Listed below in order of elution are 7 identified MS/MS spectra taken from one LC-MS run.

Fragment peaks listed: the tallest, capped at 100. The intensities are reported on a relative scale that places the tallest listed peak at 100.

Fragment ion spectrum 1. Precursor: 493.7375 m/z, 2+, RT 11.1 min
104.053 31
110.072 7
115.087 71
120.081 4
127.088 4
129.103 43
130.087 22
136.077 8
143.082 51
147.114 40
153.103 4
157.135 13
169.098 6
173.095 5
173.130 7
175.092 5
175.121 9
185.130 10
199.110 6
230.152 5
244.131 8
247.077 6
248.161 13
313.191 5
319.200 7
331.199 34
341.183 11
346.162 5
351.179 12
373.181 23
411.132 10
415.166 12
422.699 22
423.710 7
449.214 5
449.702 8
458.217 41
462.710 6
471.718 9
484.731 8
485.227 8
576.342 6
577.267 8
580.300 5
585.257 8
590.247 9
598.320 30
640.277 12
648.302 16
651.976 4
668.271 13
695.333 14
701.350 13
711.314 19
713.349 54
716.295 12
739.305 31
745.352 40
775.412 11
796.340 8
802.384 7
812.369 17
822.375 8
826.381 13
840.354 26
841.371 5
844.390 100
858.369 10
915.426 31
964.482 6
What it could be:
1. AAMDTGVATK with a sodium ion in place of a proton (+21.982 Da); the site is not settled	0.90
Ions assigned:
- 844.390: y8+
- 115.087: a2+
- 713.349: y7+
- 143.082: b2+
- 129.103: y1-H2O+
- 458.217: y9++
- 147.114: y1+
- 915.426: y9+
- 739.305: b8+
- 104.053: immonium M
- 840.354: b9+
- 130.087: y1-NH3+
- 422.699: y8++
- 711.314: a8+
- 695.333: y7-H2O+
- 668.271: b7+
- 826.381: y8-H2O+
- 248.161: y2+
- 640.277: a7+
- 411.132: b4+
- 449.702: y9-NH3++
- 485.227: precursor-NH3++
- 484.731: precursor-H2O++
- 319.200: y3+
- 576.342: y6+
- 173.095: int. AT
- 230.152: y2-H2O+
- 449.214: y9-H2O++

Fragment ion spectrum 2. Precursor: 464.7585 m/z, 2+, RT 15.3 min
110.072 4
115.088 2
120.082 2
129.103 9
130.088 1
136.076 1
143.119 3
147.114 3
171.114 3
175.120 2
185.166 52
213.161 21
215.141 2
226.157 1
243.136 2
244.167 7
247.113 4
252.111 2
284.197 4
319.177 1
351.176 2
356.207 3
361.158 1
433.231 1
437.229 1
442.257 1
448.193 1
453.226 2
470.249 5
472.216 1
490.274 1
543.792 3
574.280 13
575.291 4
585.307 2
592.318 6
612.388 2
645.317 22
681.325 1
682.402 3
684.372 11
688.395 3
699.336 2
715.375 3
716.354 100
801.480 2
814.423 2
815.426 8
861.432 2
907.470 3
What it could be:
1. LVAAGRNPM	0.99
Termini: one end was not made by the enzyme
Ions assigned:
- 716.354: y7+
- 185.166: a2+
- 645.317: y6+
- 213.161: b2+
- 574.280: y5+
- 815.426: y8+
- 247.113: y2+
- 284.197: b3+
- 143.119: int. VA-CO
- 171.114: int. VA
- 682.402: b7+
- 356.207: int. AAGR
- 361.158: y3+

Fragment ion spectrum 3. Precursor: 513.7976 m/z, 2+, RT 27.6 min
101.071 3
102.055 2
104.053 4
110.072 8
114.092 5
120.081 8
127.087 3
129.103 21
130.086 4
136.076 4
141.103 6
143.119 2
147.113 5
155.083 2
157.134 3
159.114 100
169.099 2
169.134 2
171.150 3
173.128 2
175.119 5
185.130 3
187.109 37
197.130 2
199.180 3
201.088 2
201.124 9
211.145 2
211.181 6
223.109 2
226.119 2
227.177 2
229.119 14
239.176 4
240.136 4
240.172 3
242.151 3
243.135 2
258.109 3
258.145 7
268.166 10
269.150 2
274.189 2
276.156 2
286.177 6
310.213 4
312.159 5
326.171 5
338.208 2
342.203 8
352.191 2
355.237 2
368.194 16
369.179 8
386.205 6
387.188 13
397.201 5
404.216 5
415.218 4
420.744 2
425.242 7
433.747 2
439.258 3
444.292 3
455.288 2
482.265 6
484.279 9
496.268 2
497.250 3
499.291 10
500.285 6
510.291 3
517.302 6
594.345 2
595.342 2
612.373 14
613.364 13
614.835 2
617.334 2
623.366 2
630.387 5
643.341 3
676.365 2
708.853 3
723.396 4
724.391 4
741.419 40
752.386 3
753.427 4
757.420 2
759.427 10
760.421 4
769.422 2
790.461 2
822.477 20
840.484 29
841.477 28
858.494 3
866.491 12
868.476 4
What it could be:
1. SVVELLQE(-18.01)K	0.85
2. none of these	0.15
Ions assigned:
- 159.114: a2+
- 741.419: y6+
- 187.109: b2+
- 840.484: y7+
- 129.103: y1-H2O+
- 822.477: y7-H2O+
- 368.194: y3-H2O+
- 229.119: int. VE
- 612.373: y5+
- 268.166: b3-H2O+
- 499.291: y4+
- 201.124: int. VE-CO
- 484.279: int. ELLQ
- 369.179: y3-NH3+
- 342.203: int. VEL
- 258.145: y2+
- 386.205: y3+
- 482.265: y4-NH3+
- 286.177: b3+
- 147.113: y1+
- 240.136: y2-H2O+
- 415.218: b4+
- 724.391: y6-NH3+
- 130.086: y1-NH3+
- 242.151: int. LQ
- 101.071: immonium Q
- 199.180: int. LL-CO
- 510.291: b5-H2O+
- 420.744: y7++
- 102.055: immonium E
- 227.177: int. LL
- 169.099: b2-H2O+
- 355.237: int. LLQ
- 595.342: y5-NH3+
- 243.135: int. EL
- 455.288: int. VELL

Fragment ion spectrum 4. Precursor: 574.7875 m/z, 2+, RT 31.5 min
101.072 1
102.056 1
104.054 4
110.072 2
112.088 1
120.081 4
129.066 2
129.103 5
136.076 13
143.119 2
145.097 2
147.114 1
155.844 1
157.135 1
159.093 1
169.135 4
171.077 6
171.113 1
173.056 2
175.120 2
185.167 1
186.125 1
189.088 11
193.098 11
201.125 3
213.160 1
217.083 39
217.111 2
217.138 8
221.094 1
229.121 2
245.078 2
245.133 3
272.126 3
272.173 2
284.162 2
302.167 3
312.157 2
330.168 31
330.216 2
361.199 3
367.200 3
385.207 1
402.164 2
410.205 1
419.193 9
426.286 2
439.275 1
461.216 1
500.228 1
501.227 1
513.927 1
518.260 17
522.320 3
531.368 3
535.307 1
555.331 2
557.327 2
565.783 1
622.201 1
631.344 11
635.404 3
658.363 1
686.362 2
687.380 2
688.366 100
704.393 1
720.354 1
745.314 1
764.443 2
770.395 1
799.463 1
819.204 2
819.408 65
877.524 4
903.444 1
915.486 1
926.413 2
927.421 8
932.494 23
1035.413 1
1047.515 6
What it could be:
1. TDLMGLVRED	0.99
Termini: one end was not made by the enzyme
Ions assigned:
- 688.366: y6+
- 819.408: y7+
- 217.083: b2+
- 330.168: b3+
- 932.494: y8+
- 518.260: y4+
- 189.088: a2+
- 631.344: y5+
- 419.193: y3+
- 217.138: int. LM-CO
- 1047.515: y9+
- 104.054: immonium M
- 245.133: int. LM
- 201.125: int. DL-CO
- 312.157: b3-H2O+
- 426.286: int. GLVR
- 143.119: int. GL-CO
- 229.121: int. DL
- 402.164: y3-NH3+
- 245.078: y2-H2O+
- 565.783: precursor-H2O++
- 171.113: int. GL
- 112.088: immonium R-NH3
- 213.160: int. LV
- 410.205: y7++
- 102.056: immonium E
- 185.167: int. LV-CO

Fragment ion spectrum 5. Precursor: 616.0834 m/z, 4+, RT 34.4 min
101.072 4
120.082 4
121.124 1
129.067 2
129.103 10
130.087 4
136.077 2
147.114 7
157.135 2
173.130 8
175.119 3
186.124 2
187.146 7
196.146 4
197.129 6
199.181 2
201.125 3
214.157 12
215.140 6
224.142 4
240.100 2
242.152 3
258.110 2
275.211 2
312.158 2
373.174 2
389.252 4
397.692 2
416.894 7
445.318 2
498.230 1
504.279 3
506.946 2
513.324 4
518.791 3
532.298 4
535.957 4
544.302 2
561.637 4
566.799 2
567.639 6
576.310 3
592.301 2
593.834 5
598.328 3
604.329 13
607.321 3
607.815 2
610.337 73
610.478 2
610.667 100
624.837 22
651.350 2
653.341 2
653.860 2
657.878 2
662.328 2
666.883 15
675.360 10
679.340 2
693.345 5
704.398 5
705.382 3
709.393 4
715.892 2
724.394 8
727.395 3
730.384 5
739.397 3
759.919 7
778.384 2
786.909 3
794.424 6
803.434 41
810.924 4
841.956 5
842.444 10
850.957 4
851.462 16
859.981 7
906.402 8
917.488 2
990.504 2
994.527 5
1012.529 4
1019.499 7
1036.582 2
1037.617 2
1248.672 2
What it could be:
1. EQLKIDIGDVTPDGKFSIDTLR at M+1	0.99
Ions assigned:
- 624.837: y11++
- 851.462: y7+
- 675.360: y12++
- 416.894: y11+++
- 704.398: y6+
- 994.527: b9-H2O+
- 1012.529: b9+
- 810.924: y15++
- 709.393: b6-H2O+
- 120.082: immonium F
- 101.072: immonium Q
- 389.252: y3+
- 518.791: y9++
- 727.395: b6+
- 175.119: y1+
- 576.310: y10++
- 504.279: y4+
- 1248.672: y11+
- 186.124: y3-H2O++
- 258.110: b2+
- 715.892: y13-H2O++
- 1036.582: y9+
- 240.100: b2-H2O+

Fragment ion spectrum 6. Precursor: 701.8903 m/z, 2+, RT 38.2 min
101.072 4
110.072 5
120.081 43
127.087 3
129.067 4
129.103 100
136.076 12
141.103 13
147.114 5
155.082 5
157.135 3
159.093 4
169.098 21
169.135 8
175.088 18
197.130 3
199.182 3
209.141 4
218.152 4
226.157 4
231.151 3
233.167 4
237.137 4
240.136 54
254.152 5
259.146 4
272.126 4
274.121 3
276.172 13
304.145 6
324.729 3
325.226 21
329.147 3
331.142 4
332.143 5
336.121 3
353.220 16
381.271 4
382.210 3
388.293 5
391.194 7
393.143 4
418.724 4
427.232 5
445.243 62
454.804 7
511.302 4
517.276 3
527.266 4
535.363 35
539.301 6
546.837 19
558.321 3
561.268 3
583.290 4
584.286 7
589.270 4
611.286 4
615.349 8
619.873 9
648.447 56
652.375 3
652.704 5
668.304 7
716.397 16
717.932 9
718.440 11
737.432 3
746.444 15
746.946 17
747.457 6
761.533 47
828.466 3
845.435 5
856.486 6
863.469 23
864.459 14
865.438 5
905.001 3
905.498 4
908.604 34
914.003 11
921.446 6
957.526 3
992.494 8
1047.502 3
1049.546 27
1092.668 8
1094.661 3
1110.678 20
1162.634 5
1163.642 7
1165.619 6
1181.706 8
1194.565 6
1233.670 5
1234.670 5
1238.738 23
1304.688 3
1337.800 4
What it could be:
1. PAAIWFTGLPGSGK at M+1	0.99
Ions assigned:
- 129.103: y1-H2O+
- 445.243: y5+
- 240.136: b3+
- 120.081: immonium F
- 1049.546: y10+
- 863.469: y9+
- 169.098: b2+
- 325.226: a4+
- 353.220: b4+
- 716.397: y8+
- 141.103: a2+
- 615.349: y7+
- 1163.642: y11+ isotope
- 539.301: b5+
- 427.232: y5-H2O+
- 1234.670: y12+ isotope
- 1162.634: y11+
- 1233.670: y12+
- 147.114: y1+
- 511.302: a5+
- 159.093: immonium W
- 957.526: b9+

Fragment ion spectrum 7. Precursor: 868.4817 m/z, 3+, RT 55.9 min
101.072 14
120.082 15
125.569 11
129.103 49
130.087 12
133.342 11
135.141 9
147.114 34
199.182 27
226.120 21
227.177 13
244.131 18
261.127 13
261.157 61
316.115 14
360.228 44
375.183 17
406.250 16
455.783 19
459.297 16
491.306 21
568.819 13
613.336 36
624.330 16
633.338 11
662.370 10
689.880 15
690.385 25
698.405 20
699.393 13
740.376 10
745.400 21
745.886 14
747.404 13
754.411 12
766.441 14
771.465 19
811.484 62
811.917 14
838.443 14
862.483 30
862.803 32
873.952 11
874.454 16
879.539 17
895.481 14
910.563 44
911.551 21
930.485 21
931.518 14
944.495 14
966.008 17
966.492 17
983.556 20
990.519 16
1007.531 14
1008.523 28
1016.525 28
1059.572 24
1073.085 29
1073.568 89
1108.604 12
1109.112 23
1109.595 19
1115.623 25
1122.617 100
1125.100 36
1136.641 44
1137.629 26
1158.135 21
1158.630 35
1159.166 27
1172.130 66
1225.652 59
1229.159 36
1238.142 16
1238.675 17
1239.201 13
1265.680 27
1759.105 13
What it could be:
1. MSRPLLIVAEDIEGEALATLVVNK + a sodium ion in place of a proton (+21.982 Da) (site open)	0.90
Ions assigned:
- 1122.617: b21++
- 1172.130: b22++
- 811.484: b7+
- 261.157: y2+
- 1225.652: b11+
- 129.103: y1-H2O+
- 910.563: b8+
- 360.228: y3+
- 1136.641: y11+
- 613.336: b11++
- 1229.159: b23++
- 147.114: y1+
- 862.803: precursor-NH3+++
- 862.483: precursor-H2O+++
- 1073.085: b20++
- 1016.525: b19++
- 1265.680: y12+
- 199.182: int. LL-CO
- 690.385: y13++ isotope
- 491.306: b9++
- 911.551: y9-NH3+
- 930.485: b17++
- 698.405: b6+
- 455.783: b8++
- 244.131: y2-NH3+
- 966.008: b18++
- 375.183: b3+
- 406.250: b7++
- 459.297: y4+
- 874.454: b16++ isotope
- 624.330: y12-H2O++
- 689.880: y13++
- 811.917: y15++
- 944.495: y18-H2O++
- 316.115: int. AED
- 838.443: y16-H2O++
- 1007.531: b19-H2O++
- 568.819: y11++
- 227.177: int. LL
- 747.404: y14++
- 130.087: y1-NH3+
- 754.411: b14-NH3++
- 873.952: b16++
- 633.338: y12++

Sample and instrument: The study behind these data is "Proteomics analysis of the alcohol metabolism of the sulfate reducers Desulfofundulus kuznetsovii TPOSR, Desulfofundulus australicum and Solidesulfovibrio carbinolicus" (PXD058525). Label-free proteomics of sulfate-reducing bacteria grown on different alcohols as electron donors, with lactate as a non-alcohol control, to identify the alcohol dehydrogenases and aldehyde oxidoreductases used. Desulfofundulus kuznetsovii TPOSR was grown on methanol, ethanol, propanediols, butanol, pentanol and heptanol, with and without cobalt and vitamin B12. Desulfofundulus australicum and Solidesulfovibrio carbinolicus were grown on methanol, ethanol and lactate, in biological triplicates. The sample: material: cells; genotype: wild type; treatment: electron donor: methanol; dose: 20 mM; medium: sulfate basal medium with cobalt and vitamin B12; time: mid-exponential phase. Protease for the digest: trypsin. The spectra come from Orbitrap Exploris 480, and fragmentation was by HCD.